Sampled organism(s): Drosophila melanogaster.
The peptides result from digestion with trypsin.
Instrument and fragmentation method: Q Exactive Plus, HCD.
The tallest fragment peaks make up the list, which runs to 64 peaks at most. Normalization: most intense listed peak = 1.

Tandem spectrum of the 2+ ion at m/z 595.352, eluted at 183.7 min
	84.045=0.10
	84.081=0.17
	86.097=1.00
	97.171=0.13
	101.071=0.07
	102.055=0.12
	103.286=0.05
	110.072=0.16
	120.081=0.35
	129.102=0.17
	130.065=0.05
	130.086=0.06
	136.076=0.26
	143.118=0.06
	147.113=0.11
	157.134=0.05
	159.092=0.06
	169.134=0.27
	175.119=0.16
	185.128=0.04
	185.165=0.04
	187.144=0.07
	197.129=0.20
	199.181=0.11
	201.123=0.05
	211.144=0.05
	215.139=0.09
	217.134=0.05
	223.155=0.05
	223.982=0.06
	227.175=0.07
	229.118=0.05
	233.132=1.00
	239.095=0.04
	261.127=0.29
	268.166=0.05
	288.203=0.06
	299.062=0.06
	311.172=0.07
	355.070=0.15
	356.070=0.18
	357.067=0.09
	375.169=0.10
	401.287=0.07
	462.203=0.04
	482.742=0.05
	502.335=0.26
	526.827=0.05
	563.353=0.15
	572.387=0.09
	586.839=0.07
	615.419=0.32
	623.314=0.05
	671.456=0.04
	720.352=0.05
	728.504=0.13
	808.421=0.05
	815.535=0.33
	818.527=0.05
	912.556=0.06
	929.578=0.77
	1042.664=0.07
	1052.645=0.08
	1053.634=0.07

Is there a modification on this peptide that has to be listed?
Yes, the peptide has oxidation on M1.

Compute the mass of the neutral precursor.
The expression (m/z − 1.00728) × 2 evaluates to 1188.689 Da.

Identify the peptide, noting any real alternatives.
M(ox)INSLITLLR [very high, 99%]

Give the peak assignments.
[(86.097, "immonium L/I"), (175.119, "y1"), (187.144, "internal-IT-CO"), (197.129, "b2-CH4SO"), (199.181, "internal-LI-CO"), (201.123, "internal-SL"), (215.139, "internal-IT"), (227.175, "internal-LI"), (233.132, "a2"), (261.127, "b2"), (288.203, "y2"), (311.172, "b3-CH4SO"), (375.169, "b3"), (401.287, "y3"), (462.203, "b4"), (502.335, "y4"), (563.353, "precursor-CH4SO++"), (586.839, "precursor-NH3++"), (615.419, "y5"), (728.504, "y6"), (815.535, "y7"), (912.556, "y8-NH3"), (929.578, "y8"), (1042.664, "y9")]

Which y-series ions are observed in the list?
y1, y2, y3, y4, y5, y6, y7, y8 and y9.

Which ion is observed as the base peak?
m/z 86.097 is due to immonium L/I, that is, the immonium ion of leucine or isoleucine.

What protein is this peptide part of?
Myb-binding protein 1A (Mybbp1A, Q9W5E4), residues 92 to 101; the same sequence is also encoded elsewhere (other genes: 1).

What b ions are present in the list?
b2, b3 and b4.